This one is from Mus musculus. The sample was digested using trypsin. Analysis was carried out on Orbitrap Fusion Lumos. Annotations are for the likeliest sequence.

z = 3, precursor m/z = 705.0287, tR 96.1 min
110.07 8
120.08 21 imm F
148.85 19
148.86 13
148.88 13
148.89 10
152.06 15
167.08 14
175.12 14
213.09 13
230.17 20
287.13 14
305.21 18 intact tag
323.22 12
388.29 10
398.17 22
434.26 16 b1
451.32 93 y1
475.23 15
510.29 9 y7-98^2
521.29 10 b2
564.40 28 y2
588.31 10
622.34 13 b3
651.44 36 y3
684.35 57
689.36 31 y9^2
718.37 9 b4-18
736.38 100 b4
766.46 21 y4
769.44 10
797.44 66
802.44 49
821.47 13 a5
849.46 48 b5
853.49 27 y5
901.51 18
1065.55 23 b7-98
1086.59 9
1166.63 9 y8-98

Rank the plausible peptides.
1. [TMTpro]-ESTNIFS[Phospho]PSDSLK[TMTpro] 99%

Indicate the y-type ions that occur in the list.
y1, y2, y3, y4, y5 and y9.

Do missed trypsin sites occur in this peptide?
Zero.

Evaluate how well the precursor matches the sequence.
Theory gives m/z 705.0285; the error is then +0.3 ppm.

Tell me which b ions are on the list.
b1, b2, b3, b4 and b5.